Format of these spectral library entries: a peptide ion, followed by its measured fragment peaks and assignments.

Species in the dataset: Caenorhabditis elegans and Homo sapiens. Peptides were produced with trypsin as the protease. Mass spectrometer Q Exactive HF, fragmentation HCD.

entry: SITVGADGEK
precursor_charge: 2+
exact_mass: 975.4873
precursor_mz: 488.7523
peaks:
- MZ: 70.066
  ab: 6
- MZ: 72.081
  ab: 10
  ion: "imm(V)"
- MZ: 74.061
  ab: 3
  ion: "imm(T)"
- MZ: 84.045
  ab: 5
  ion: "imm(E-H2O)"
- MZ: 84.082
  ab: 6
  ion: "imm(K-NH3)"
- MZ: 86.097
  ab: 22
  ion: "imm(L/I)"
- MZ: 87.056
  ab: 4
- MZ: 88.040
  ab: 2
  ion: "imm(D)"
- MZ: 100.076
  ab: 2
- MZ: 101.071
  ab: 3
  ion: "internal GA-CO"
- MZ: 102.055
  ab: 7
  ion: "imm(E)"
- MZ: 104.054
  ab: 2
- MZ: 110.071
  ab: 5
- MZ: 112.087
  ab: 3
- MZ: 115.087
  ab: 5
- MZ: 116.070
  ab: 2
- MZ: 120.081
  ab: 5
- MZ: 127.087
  ab: 7
- MZ: 128.071
  ab: 2
- MZ: 128.082
  ab: 2
- MZ: 128.107
  ab: 3
- MZ: 129.066
  ab: 3
  ion: "internal GA"
- MZ: 129.103
  ab: 11
  ion: "y1-H2O"
- MZ: 130.087
  ab: 6
  ion: "y1-NH3"
- MZ: 136.076
  ab: 3
- MZ: 141.102
  ab: 1
- MZ: 143.081
  ab: 3
- MZ: 147.113
  ab: 11
  ion: "y1"
- MZ: 155.082
  ab: 2
- MZ: 155.118
  ab: 2
- MZ: 157.061
  ab: 1
- MZ: 157.134
  ab: 2
- MZ: 158.093
  ab: 2
- MZ: 159.077
  ab: 2
  ion: "internal AD-CO"
- MZ: 159.113
  ab: 2
- MZ: 169.098
  ab: 1
- MZ: 171.113
  ab: 2
- MZ: 173.094
  ab: 2
- MZ: 173.129
  ab: 100
  ion: "a2"
- MZ: 175.090
  ab: 3
- MZ: 175.119
  ab: 21
- MZ: 183.113
  ab: 4
  ion: "b2-H2O"
- MZ: 185.128
  ab: 4
- MZ: 185.165
  ab: 2
- MZ: 186.124
  ab: 2
- MZ: 187.072
  ab: 2
  ion: "internal AD"
- MZ: 187.108
  ab: 2
- MZ: 197.129
  ab: 2
  ion: "internal IT-H2O"
- MZ: 199.072
  ab: 1
- MZ: 201.090
  ab: 2
- MZ: 201.123
  ab: 29
  ion: "b2"
- MZ: 203.085
  ab: 2
- MZ: 204.133
  ab: 2
- MZ: 212.104
  ab: 1
- MZ: 213.087
  ab: 2
- MZ: 215.139
  ab: 2
  ion: "internal IT"
- MZ: 226.084
  ab: 2
- MZ: 226.119
  ab: 2
- MZ: 227.140
  ab: 2
- MZ: 228.135
  ab: 1
  ion: "internal VGA"
- MZ: 229.119
  ab: 3
- MZ: 230.114
  ab: 2
- MZ: 244.094
  ab: 3
  ion: "internal GAD"
- MZ: 244.167
  ab: 1
- MZ: 245.148
  ab: 3
- MZ: 253.167
  ab: 2
- MZ: 258.142
  ab: 5
  ion: "y2-H2O"
- MZ: 260.196
  ab: 3
- MZ: 269.125
  ab: 3
- MZ: 276.156
  ab: 2
  ion: "y2"
- MZ: 284.161
  ab: 9
  ion: "b3-H2O"
- MZ: 287.136
  ab: 4
- MZ: 302.098
  ab: 2
  ion: "internal DGE"
- MZ: 302.172
  ab: 4
  ion: "b3"
- MZ: 302.718
  ab: 1
- MZ: 304.161
  ab: 2
- MZ: 313.114
  ab: 1
- MZ: 333.176
  ab: 14
  ion: "y3"
- MZ: 343.160
  ab: 2
  ion: "internal VGAD"
- MZ: 353.663
  ab: 1
- MZ: 355.235
  ab: 2
- MZ: 366.176
  ab: 1
- MZ: 417.245
  ab: 3
- MZ: 430.157
  ab: 3
- MZ: 444.213
  ab: 2
- MZ: 448.204
  ab: 4
  ion: "y4"
- MZ: 449.215
  ab: 1
- MZ: 471.257
  ab: 2
- MZ: 494.239
  ab: 3
- MZ: 519.242
  ab: 3
  ion: "y5"
- MZ: 528.293
  ab: 1
- MZ: 545.306
  ab: 3
- MZ: 546.311
  ab: 3
- MZ: 576.263
  ab: 24
  ion: "y6"
- MZ: 631.310
  ab: 1
- MZ: 645.381
  ab: 2
- MZ: 675.333
  ab: 8
  ion: "y7"
- MZ: 732.401
  ab: 1
- MZ: 758.370
  ab: 2
  ion: "y8-H2O"
- MZ: 776.380
  ab: 21
  ion: "y8"
Est. probability: 99%

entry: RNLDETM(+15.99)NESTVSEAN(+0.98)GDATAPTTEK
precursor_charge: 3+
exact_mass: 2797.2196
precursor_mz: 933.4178
peaks:
- MZ: 199.072
  ab: 4
  ion: "internal ES-H2O"
- MZ: 201.122
  ab: 4
  ion: "internal TV"
- MZ: 204.087
  ab: 5
- MZ: 217.082
  ab: 14
  ion: "internal ES"
- MZ: 226.083
  ab: 5
  ion: "internal NE-H2O"
- MZ: 244.094
  ab: 13
  ion: "internal NE"
- MZ: 258.145
  ab: 5
  ion: "y2-H2O"
- MZ: 262.085
  ab: 3
  ion: "internal M(+15.99)N"
- MZ: 270.145
  ab: 8
  ion: "internal TAP"
- MZ: 276.155
  ab: 5
  ion: "y2"
- MZ: 282.145
  ab: 5
  ion: "internal PTT-H2O"
- MZ: 288.083
  ab: 6
  ion: "internal N(+0.98)GD"
- MZ: 288.119
  ab: 11
  ion: "internal SEA"
- MZ: 298.141
  ab: 4
- MZ: 300.155
  ab: 5
  ion: "internal PTT"
- MZ: 313.115
  ab: 5
  ion: "internal NES-H2O"
- MZ: 331.125
  ab: 4
  ion: "internal NES"
- MZ: 359.119
  ab: 5
  ion: "internal AN(+0.98)GD"
- MZ: 377.204
  ab: 12
  ion: "y3"
- MZ: 384.236
  ab: 7
  ion: "b3"
- MZ: 396.153
  ab: 4
- MZ: 429.198
  ab: 7
  ion: "internal PTTE"
- MZ: 429.693
  ab: 9
  ion: "b7-H2O++"
- MZ: 442.157
  ab: 4
- MZ: 460.167
  ab: 5
- MZ: 470.149
  ab: 4
- MZ: 478.251
  ab: 4
  ion: "y4"
- MZ: 486.714
  ab: 3
  ion: "b8-H2O++"
- MZ: 492.176
  ab: 3
  ion: "internal ETM(+15.99)N"
- MZ: 495.196
  ab: 3
- MZ: 495.719
  ab: 14
  ion: "b8++"
- MZ: 499.262
  ab: 17
  ion: "b4"
- MZ: 513.192
  ab: 6
- MZ: 519.727
  ab: 3
- MZ: 528.243
  ab: 6
- MZ: 528.731
  ab: 3
- MZ: 531.208
  ab: 4
- MZ: 537.738
  ab: 3
- MZ: 542.725
  ab: 3
- MZ: 546.244
  ab: 6
- MZ: 551.237
  ab: 9
  ion: "b9-H2O++"
- MZ: 551.729
  ab: 8
  ion: "b9-NH3++"
- MZ: 557.295
  ab: 10
  ion: "y5-H2O"
- MZ: 560.241
  ab: 59
  ion: "b9++"
- MZ: 575.200
  ab: 3
- MZ: 575.305
  ab: 100
  ion: "y5"
- MZ: 575.410
  ab: 4
- MZ: 584.233
  ab: 4
- MZ: 588.770
  ab: 7
  ion: "y12++"
- MZ: 594.747
  ab: 7
  ion: "b10-H2O++"
- MZ: 603.757
  ab: 8
  ion: "b10++"
- MZ: 622.766
  ab: 3
- MZ: 627.268
  ab: 3
- MZ: 627.756
  ab: 8
- MZ: 628.312
  ab: 20
  ion: "b5"
- MZ: 629.303
  ab: 5
  ion: "y6-NH3"
- MZ: 636.270
  ab: 10
- MZ: 645.277
  ab: 11
  ion: "b11-H2O++"
- MZ: 646.346
  ab: 26
  ion: "y6"
- MZ: 694.802
  ab: 4
  ion: "b12-H2O++"
- MZ: 703.811
  ab: 3
  ion: "b12++"
- MZ: 711.343
  ab: 3
  ion: "b6-H2O"
- MZ: 720.294
  ab: 3
- MZ: 729.357
  ab: 15
  ion: "b6"
- MZ: 747.401
  ab: 16
  ion: "y7"
- MZ: 802.852
  ab: 4
  ion: "b14-H2O++"
- MZ: 812.381
  ab: 3
- MZ: 818.430
  ab: 20
  ion: "y8"
- MZ: 858.387
  ab: 4
  ion: "b7-H2O"
- MZ: 869.441
  ab: 4
- MZ: 876.393
  ab: 29
  ion: "b7"
- MZ: 877.383
  ab: 6
- MZ: 889.447
  ab: 3
- MZ: 915.424
  ab: 4
  ion: "y9-H2O"
- MZ: 990.460
  ab: 28
  ion: "y10"
- MZ: 1055.476
  ab: 6
  ion: "b9-CH4SO"
- MZ: 1105.500
  ab: 54
  ion: "y11"
- MZ: 1119.474
  ab: 26
  ion: "b9"
- MZ: 1158.511
  ab: 4
  ion: "y12-H2O"
- MZ: 1176.537
  ab: 40
  ion: "y12"
- MZ: 1188.488
  ab: 4
  ion: "b10-H2O"
- MZ: 1206.480
  ab: 10
- MZ: 1207.510
  ab: 4
- MZ: 1225.538
  ab: 4
- MZ: 1226.561
  ab: 3
- MZ: 1263.532
  ab: 4
- MZ: 1287.541
  ab: 3
- MZ: 1289.540
  ab: 21
  ion: "b11-H2O"
- MZ: 1305.569
  ab: 9
  ion: "y13"
- MZ: 1306.593
  ab: 4
- MZ: 1307.548
  ab: 15
  ion: "b11"
- MZ: 1314.632
  ab: 3
- MZ: 1342.611
  ab: 5
- MZ: 1374.601
  ab: 6
  ion: "y14-H2O"
- MZ: 1378.613
  ab: 5
- MZ: 1379.610
  ab: 5
- MZ: 1392.612
  ab: 31
  ion: "y14"
- MZ: 1406.621
  ab: 17
  ion: "b12"
- MZ: 1491.668
  ab: 4
  ion: "y15"
- MZ: 1622.686
  ab: 6
  ion: "b14"
Est. probability: 99%

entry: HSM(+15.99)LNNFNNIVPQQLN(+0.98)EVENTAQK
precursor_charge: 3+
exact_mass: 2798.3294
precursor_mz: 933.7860
peaks:
- MZ: 198.124
  ab: 7
  ion: "internal PQ-CO"
- MZ: 200.140
  ab: 7
  ion: "internal LN-CO"
- MZ: 201.124
  ab: 65
  ion: "internal LN(+0.98)-CO"
- MZ: 221.129
  ab: 7
- MZ: 225.098
  ab: 9
  ion: "b2"
- MZ: 226.119
  ab: 41
  ion: "internal PQ"
- MZ: 228.135
  ab: 7
  ion: "internal LN"
- MZ: 229.093
  ab: 9
  ion: "internal NN"
- MZ: 229.118
  ab: 35
  ion: "internal LN(+0.98)"
- MZ: 240.135
  ab: 6
- MZ: 245.096
  ab: 14
- MZ: 249.124
  ab: 13
- MZ: 257.125
  ab: 7
  ion: "internal QQ"
- MZ: 258.144
  ab: 15
  ion: "y2-NH3"
- MZ: 275.171
  ab: 8
  ion: "y2"
- MZ: 294.148
  ab: 7
- MZ: 327.203
  ab: 19
  ion: "internal NIV"
- MZ: 331.166
  ab: 6
- MZ: 346.139
  ab: 6
- MZ: 346.209
  ab: 10
  ion: "y3"
- MZ: 354.177
  ab: 40
  ion: "internal PQQ"
- MZ: 357.157
  ab: 6
  ion: "b6++"
- MZ: 376.187
  ab: 6
- MZ: 391.202
  ab: 54
- MZ: 393.198
  ab: 26
- MZ: 416.693
  ab: 9
- MZ: 430.688
  ab: 13
  ion: "b7++"
- MZ: 447.255
  ab: 8
  ion: "y4"
- MZ: 461.158
  ab: 7
- MZ: 467.262
  ab: 13
  ion: "internal PQQL"
- MZ: 473.187
  ab: 6
  ion: "internal N(+0.98)EVE"
- MZ: 479.179
  ab: 6
- MZ: 485.217
  ab: 9
  ion: "b4"
- MZ: 487.216
  ab: 7
- MZ: 527.707
  ab: 7
- MZ: 536.217
  ab: 25
  ion: "b9-NH3++"
- MZ: 544.733
  ab: 45
  ion: "b9++"
- MZ: 561.307
  ab: 16
  ion: "y5"
- MZ: 562.301
  ab: 7
- MZ: 580.229
  ab: 6
- MZ: 582.289
  ab: 14
  ion: "internal PQQLN(+0.98)"
- MZ: 592.270
  ab: 6
  ion: "b10-H2O++"
- MZ: 599.264
  ab: 12
  ion: "b5"
- MZ: 601.278
  ab: 43
  ion: "b10++"
- MZ: 690.343
  ab: 21
  ion: "y6"
- MZ: 711.332
  ab: 9
  ion: "internal PQQLN(+0.98)E"
- MZ: 713.307
  ab: 24
  ion: "b6"
- MZ: 741.332
  ab: 6
- MZ: 741.858
  ab: 13
  ion: "y13-NH3++"
- MZ: 750.371
  ab: 41
  ion: "y13++"
- MZ: 789.410
  ab: 15
  ion: "y7"
- MZ: 790.400
  ab: 6
- MZ: 792.365
  ab: 6
- MZ: 810.380
  ab: 9
- MZ: 829.368
  ab: 7
- MZ: 850.388
  ab: 6
- MZ: 860.371
  ab: 19
  ion: "b7"
- MZ: 915.397
  ab: 10
- MZ: 916.399
  ab: 15
- MZ: 918.448
  ab: 14
  ion: "y8"
- MZ: 939.443
  ab: 7
- MZ: 964.496
  ab: 7
- MZ: 965.477
  ab: 6
- MZ: 974.414
  ab: 16
  ion: "b8"
- MZ: 1024.452
  ab: 10
- MZ: 1029.473
  ab: 10
- MZ: 1033.484
  ab: 24
  ion: "y9"
- MZ: 1071.448
  ab: 7
  ion: "b9-NH3"
- MZ: 1073.458
  ab: 15
- MZ: 1088.458
  ab: 57
  ion: "b9"
- MZ: 1090.447
  ab: 6
- MZ: 1109.547
  ab: 7
- MZ: 1137.538
  ab: 16
  ion: "b10-CH4SO"
- MZ: 1146.559
  ab: 26
  ion: "y10"
- MZ: 1173.547
  ab: 9
  ion: "a10"
- MZ: 1184.492
  ab: 7
  ion: "b10-NH3"
- MZ: 1201.531
  ab: 23
  ion: "b10"
- MZ: 1208.586
  ab: 8
- MZ: 1219.582
  ab: 7
- MZ: 1236.619
  ab: 20
  ion: "b11-CH4SO"
- MZ: 1237.597
  ab: 13
- MZ: 1256.609
  ab: 7
  ion: "y11-H2O"
- MZ: 1257.589
  ab: 12
  ion: "y11-NH3"
- MZ: 1272.585
  ab: 8
- MZ: 1274.615
  ab: 24
  ion: "y11"
- MZ: 1283.582
  ab: 9
  ion: "b11-NH3"
- MZ: 1300.619
  ab: 30
  ion: "b11"
- MZ: 1324.578
  ab: 7
- MZ: 1325.573
  ab: 7
- MZ: 1388.565
  ab: 8
- MZ: 1424.623
  ab: 6
- MZ: 1425.621
  ab: 6
- MZ: 1464.690
  ab: 7
- MZ: 1481.706
  ab: 9
  ion: "y13-H2O"
- MZ: 1482.733
  ab: 15
  ion: "y13-NH3"
- MZ: 1483.707
  ab: 7
- MZ: 1490.624
  ab: 8
- MZ: 1498.746
  ab: 9
- MZ: 1499.737
  ab: 100
  ion: "y13"
- MZ: 1598.793
  ab: 10
  ion: "y14"
Est. probability: 98%

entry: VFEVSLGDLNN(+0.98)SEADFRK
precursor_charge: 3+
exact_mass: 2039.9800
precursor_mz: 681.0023
peaks:
- MZ: 143.118
  ab: 4
  ion: "internal LG-CO"
- MZ: 144.066
  ab: 9
- MZ: 147.113
  ab: 12
  ion: "y1"
- MZ: 159.113
  ab: 4
  ion: "internal VS-CO"
- MZ: 171.113
  ab: 4
  ion: "internal LG"
- MZ: 173.129
  ab: 32
  ion: "internal SL-CO"
- MZ: 175.119
  ab: 6
- MZ: 183.113
  ab: 13
  ion: "internal SL-H2O"
- MZ: 183.149
  ab: 11
- MZ: 185.165
  ab: 4
- MZ: 187.108
  ab: 7
  ion: "internal VS"
- MZ: 187.144
  ab: 4
- MZ: 189.087
  ab: 23
  ion: "internal SE-CO"
- MZ: 197.129
  ab: 4
- MZ: 199.072
  ab: 8
  ion: "internal SE-H2O"
- MZ: 199.181
  ab: 4
- MZ: 201.123
  ab: 40
  ion: "internal SL"
- MZ: 211.109
  ab: 6
  ion: "internal EV-H2O"
- MZ: 211.145
  ab: 6
- MZ: 215.140
  ab: 12
- MZ: 217.082
  ab: 22
  ion: "internal SE"
- MZ: 219.149
  ab: 100
  ion: "a2"
- MZ: 228.135
  ab: 6
  ion: "internal LN"
- MZ: 229.118
  ab: 19
  ion: "internal EV"
- MZ: 233.129
  ab: 3
- MZ: 237.134
  ab: 4
- MZ: 240.134
  ab: 4
  ion: "internal SLG-H2O"
- MZ: 247.144
  ab: 65
  ion: "b2"
- MZ: 248.159
  ab: 9
- MZ: 249.123
  ab: 15
  ion: "internal FE-CO"
- MZ: 249.160
  ab: 9
- MZ: 258.145
  ab: 8
  ion: "internal SLG"
- MZ: 277.119
  ab: 34
  ion: "internal FE"
- MZ: 277.155
  ab: 4
- MZ: 280.130
  ab: 4
- MZ: 282.181
  ab: 7
- MZ: 284.161
  ab: 5
- MZ: 286.140
  ab: 18
  ion: "internal LGD"
- MZ: 298.139
  ab: 15
  ion: "internal EVS-H2O"
- MZ: 303.215
  ab: 6
  ion: "y2"
- MZ: 312.155
  ab: 12
- MZ: 316.150
  ab: 6
  ion: "internal EVS"
- MZ: 322.187
  ab: 11
- MZ: 328.111
  ab: 6
- MZ: 348.192
  ab: 3
  ion: "a3"
- MZ: 355.161
  ab: 7
- MZ: 363.186
  ab: 5
- MZ: 373.171
  ab: 17
  ion: "internal SLGD"
- MZ: 376.186
  ab: 34
  ion: "b3"
- MZ: 411.222
  ab: 4
- MZ: 426.712
  ab: 5
  ion: "y7++"
- MZ: 429.242
  ab: 4
- MZ: 437.737
  ab: 8
- MZ: 441.201
  ab: 5
- MZ: 445.205
  ab: 7
- MZ: 450.283
  ab: 47
  ion: "y3"
- MZ: 458.262
  ab: 5
- MZ: 458.735
  ab: 9
- MZ: 459.231
  ab: 5
- MZ: 468.245
  ab: 5
- MZ: 472.241
  ab: 3
- MZ: 476.271
  ab: 4
- MZ: 484.226
  ab: 4
  ion: "y8++"
- MZ: 486.255
  ab: 5
- MZ: 541.249
  ab: 5
  ion: "y9++"
- MZ: 565.317
  ab: 7
  ion: "y4"
- MZ: 597.795
  ab: 8
  ion: "y10++"
- MZ: 636.347
  ab: 13
  ion: "y5"
- MZ: 669.312
  ab: 10
- MZ: 675.310
  ab: 4
  ion: "y12-NH3++"
- MZ: 683.818
  ab: 13
  ion: "y12++"
- MZ: 704.383
  ab: 4
- MZ: 724.324
  ab: 6
- MZ: 740.360
  ab: 8
  ion: "y13++"
- MZ: 765.389
  ab: 10
  ion: "y6"
- MZ: 766.383
  ab: 5
- MZ: 775.358
  ab: 6
  ion: "y14-NH3++"
- MZ: 783.875
  ab: 12
  ion: "y14++"
- MZ: 784.367
  ab: 8
- MZ: 833.417
  ab: 5
  ion: "y15++"
- MZ: 834.402
  ab: 5
  ion: "y7-H2O"
- MZ: 839.360
  ab: 5
- MZ: 852.422
  ab: 41
  ion: "y7"
- MZ: 874.473
  ab: 7
- MZ: 898.441
  ab: 5
- MZ: 904.421
  ab: 4
- MZ: 916.463
  ab: 29
- MZ: 921.444
  ab: 4
- MZ: 949.434
  ab: 6
  ion: "y8-H2O"
- MZ: 967.450
  ab: 31
  ion: "y8"
- MZ: 1031.492
  ab: 8
- MZ: 1064.465
  ab: 7
  ion: "y9-NH3"
- MZ: 1081.492
  ab: 27
  ion: "y9"
- MZ: 1194.576
  ab: 11
  ion: "y10"
- MZ: 1309.621
  ab: 5
- MZ: 1310.603
  ab: 3
- MZ: 1348.609
  ab: 4
  ion: "y12-H2O"
- MZ: 1349.595
  ab: 4
  ion: "y12-NH3"
- MZ: 1366.630
  ab: 18
  ion: "y12"
- MZ: 1566.739
  ab: 4
  ion: "y14"
Est. probability: 99%